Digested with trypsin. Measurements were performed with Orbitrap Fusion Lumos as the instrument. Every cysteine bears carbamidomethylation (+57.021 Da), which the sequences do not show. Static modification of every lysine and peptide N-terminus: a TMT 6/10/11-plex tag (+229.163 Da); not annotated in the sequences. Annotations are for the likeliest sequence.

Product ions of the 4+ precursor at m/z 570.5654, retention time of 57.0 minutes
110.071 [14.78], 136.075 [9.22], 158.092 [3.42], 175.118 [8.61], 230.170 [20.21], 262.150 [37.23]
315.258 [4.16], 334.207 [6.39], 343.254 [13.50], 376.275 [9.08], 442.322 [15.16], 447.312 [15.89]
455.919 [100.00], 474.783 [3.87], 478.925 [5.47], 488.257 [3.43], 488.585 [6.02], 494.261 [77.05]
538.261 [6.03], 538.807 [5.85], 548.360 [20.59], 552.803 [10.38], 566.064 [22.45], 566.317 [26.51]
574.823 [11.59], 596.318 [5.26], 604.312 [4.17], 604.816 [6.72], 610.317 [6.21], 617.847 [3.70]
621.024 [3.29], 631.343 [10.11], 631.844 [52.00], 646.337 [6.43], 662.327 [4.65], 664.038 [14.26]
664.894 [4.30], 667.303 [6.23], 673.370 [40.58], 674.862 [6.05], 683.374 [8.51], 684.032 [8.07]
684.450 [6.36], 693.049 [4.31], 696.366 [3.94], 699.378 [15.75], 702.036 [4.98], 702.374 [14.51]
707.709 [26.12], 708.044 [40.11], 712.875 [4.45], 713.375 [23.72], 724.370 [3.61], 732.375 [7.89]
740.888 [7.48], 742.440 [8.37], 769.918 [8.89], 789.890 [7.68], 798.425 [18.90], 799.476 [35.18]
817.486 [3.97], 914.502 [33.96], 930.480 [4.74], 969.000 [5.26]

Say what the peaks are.
175.118: y1 +R; 262.150: y2 +S; 538.261: y4 +FE; 667.303: y5 +E; 683.374: y9++; 455.919: y9+++; 740.888: y10++ +N[Deamidated]; 494.261: y10+++; 969.000: y14++; 646.337: y14+++; 343.254: b1 +L; 442.322: b2 +V; 684.450: b4 +EI; 799.476: b5 +D; 914.502: b6 +N[Deamidated]; 664.894: b8++ +GK; 673.370: b13+++; 702.374: b14+++ +S; 158.092: y1-NH3; 674.862: y9-NH3++; 732.375: y10-NH3++; 789.890: y11-NH3++; 315.258: a1; 566.064: prec-H2O++++; 230.170: tag ion; 566.317: prec-H2O++++ M+1

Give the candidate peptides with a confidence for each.
LVEIDN[Deamidated]GKQREFESR (99%)

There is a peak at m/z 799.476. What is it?
You are looking at b5 at m/z 799.476, which corresponds to the first 5 residues (LVEID), charge 1+.